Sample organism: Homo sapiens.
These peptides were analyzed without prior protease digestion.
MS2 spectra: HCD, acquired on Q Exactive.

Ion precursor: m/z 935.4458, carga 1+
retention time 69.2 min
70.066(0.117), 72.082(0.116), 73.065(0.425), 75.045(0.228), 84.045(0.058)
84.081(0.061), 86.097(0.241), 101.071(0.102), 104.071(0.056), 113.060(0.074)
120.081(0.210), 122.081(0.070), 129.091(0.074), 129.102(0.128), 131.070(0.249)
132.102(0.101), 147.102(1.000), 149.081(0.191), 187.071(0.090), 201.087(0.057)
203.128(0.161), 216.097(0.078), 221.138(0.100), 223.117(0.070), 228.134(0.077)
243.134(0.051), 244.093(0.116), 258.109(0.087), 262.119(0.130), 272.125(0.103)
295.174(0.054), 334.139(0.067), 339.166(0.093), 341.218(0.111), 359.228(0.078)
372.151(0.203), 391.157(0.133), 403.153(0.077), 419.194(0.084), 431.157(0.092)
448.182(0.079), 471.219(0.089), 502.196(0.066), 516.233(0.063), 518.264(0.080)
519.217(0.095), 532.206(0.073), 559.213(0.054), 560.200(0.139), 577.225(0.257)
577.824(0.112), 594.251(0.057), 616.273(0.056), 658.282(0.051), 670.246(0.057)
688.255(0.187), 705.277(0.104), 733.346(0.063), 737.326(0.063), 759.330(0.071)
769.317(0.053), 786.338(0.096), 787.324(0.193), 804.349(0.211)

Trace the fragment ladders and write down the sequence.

With m/z 935.4458 and charge 1+, the precursor has a neutral mass of 934.439 Da.

b ladder (N-terminus first), start = proton (1.007):
b 187.071: +186.064 = a mass that would fit W, or A + D, or E + G
b 334.139: +147.068 = F
b 448.182: +114.043 = N
b 577.225: +129.043 = E
b 705.277: +128.052 = Q
b 804.349: +99.072 = V
MH+ - H2O - last b ion: 113.09 = L/I

So far the sequence reads [186.064 Da]FNEQVL, with masses in place of the unread parts. Leu and Ile weigh the same, so both are written L.

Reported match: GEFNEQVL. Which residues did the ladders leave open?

GE weighs 186.064, for the gap of 186.064.
Whole peptide: calculated 934.440 Da, measured 934.439.

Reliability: very high
What each peak is:
ion	m/z
immonium V	72.082
immonium E-H2O	84.045
immonium L/I	86.097
immonium Q	101.071
immonium F	120.081
y1	132.102
b2	187.071
b3	334.139
y3-H2O	341.218
y3	359.228
int NEQ	372.151
b4-NH3	431.157
b4	448.182
int NEQV	471.219
int FNEQ	519.217
b5-H2O	559.213
b5-NH3	560.200
b5	577.225
b6-NH3	688.255
b6	705.277
b7-H2O	786.338
b7-NH3	787.324
b7	804.349